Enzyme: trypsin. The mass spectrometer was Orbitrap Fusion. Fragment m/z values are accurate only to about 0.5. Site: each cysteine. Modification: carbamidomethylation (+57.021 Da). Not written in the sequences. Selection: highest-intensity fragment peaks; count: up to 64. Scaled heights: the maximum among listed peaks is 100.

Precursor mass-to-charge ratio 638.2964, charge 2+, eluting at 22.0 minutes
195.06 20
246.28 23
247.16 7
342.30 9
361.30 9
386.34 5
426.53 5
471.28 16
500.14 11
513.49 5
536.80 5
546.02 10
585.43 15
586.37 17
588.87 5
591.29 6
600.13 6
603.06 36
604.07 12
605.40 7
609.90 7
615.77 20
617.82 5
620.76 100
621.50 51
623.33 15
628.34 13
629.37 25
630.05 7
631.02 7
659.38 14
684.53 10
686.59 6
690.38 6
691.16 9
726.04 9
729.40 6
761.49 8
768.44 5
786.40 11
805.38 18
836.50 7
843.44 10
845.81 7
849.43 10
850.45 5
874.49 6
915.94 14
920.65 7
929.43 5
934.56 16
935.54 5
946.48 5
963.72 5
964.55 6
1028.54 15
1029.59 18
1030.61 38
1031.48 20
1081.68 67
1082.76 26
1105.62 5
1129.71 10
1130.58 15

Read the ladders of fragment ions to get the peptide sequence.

In neutral form, the 2+ precursor at m/z 638.2964 has a mass of 1274.578 Da.

For the y series, read from the C-terminus and start from water plus a proton (19.018):
y2 246.28: +227.26 = maybe A + R, or K/Q + V, or L/I + N; order not shown
y3 361.30: +115.02 = D
y5 603.06: +241.76 = maybe E + L/I, or K/Q + N; order not shown
y6 690.38: +87.32 = S
y7 805.38: +115.00 = D
y8 934.56: +129.18 = E
y9 1081.68: +147.12 = F
From the final y ion to the full peptide (MH+): 193.91 = maybe G + H, or P + P; order not shown

The b ions, taken from the N-terminus, build up from a proton (1.007):
b2 195.06: +194.05 = maybe G + H, or P + P; order not shown
b3 342.30: +147.24 = F
b4 471.28: +128.98 = E
b5 586.37: +115.09 = D
b7 786.40: +200.03 = maybe A + E, or L/I + S, or T + V; order not shown
b9 1030.61: +244.21 = maybe D + E, or F + P, or L/I + M, or M(+15.99) + P; order not shown
b10 1129.71: +99.10 = V
Taking water and the last b ion from MH+ leaves 127.86 = K/Q

The complement of y 603.06 lies 112.87 from b 786.40: L/I
The complement of y 361.30 lies 128.89 from b 786.40: E

That gives [194.05]FEDSLEDV(K/Q); these steps do not settle the rest. Any L could be I.

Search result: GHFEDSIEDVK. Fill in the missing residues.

GH weighs 194.080, for the gap of 194.05.
Whole peptide: calculated 1274.578 Da, measured 1274.578.

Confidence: confident
Identified fragments: {"y2+": 246.28, "y3+": 361.30, "y5+": 603.06, "y6+": 690.38, "y7+": 805.38, "y8+": 934.56, "y9+": 1081.68, "y10++": 609.90, "b2+": 195.06, "b3+": 342.30, "b4+": 471.28, "b5+": 586.37, "b7+": 786.40, "b9+": 1030.61, "b10+": 1129.71, "y5-H2O+": 585.43, "b7-H2O+": 768.44, "p-H2O++": 629.37, "y5+ isotope": 604.07, "y8+ isotope": 935.54, "b9+ isotope": 1031.48, "y9+ isotope": 1082.76}